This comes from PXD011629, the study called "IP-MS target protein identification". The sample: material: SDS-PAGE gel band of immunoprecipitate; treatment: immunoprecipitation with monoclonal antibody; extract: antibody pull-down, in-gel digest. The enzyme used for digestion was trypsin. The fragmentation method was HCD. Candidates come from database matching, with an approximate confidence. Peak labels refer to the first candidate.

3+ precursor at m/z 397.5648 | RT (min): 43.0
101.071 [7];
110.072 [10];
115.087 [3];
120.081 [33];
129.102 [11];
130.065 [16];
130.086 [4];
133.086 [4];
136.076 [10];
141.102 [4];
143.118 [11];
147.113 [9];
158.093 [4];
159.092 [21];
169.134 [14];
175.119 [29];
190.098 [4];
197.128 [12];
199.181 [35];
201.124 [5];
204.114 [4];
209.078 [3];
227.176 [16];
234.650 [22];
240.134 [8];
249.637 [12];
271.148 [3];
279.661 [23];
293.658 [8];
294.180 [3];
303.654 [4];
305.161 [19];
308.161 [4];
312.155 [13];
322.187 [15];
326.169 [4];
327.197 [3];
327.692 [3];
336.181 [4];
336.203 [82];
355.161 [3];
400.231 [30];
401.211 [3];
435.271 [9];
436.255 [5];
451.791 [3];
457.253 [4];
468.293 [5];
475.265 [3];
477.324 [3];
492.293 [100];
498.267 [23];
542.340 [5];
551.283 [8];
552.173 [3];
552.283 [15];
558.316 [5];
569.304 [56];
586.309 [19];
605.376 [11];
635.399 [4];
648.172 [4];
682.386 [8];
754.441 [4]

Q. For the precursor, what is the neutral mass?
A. It comes to 1189.673 Da, via (m/z − 1.00728) × 3.

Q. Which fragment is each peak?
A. 492.29 [y(4)], 120.08 [Imm-F], 400.23 [b(3)], 175.12 [y(1)], 159.09 [Imm-W], 586.31 [b(4)], 305.16 [y(2)-NH3], 322.19 [y(2)], 605.38 [y(5)], 435.27 [y(3)], 293.66 [b(4)^2], 558.32 [a(4)], 158.09 [y(1)-NH3], 475.27 [y(4)-NH3]

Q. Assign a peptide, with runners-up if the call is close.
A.
  RKDWIGIFR, probability 99%

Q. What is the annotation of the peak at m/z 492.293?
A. Peak m/z 492.293 -> y(4): the last 4 residues (GIFR), charge 1+.

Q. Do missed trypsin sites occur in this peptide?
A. Missed cleavages: 2; C-terminal to R1 and K2.

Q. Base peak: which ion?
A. m/z 492.293, ion y(4), the last 4 residues (GIFR), charge 1+.

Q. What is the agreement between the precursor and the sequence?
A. +0.5 ppm, based on a calculated m/z of 397.5646.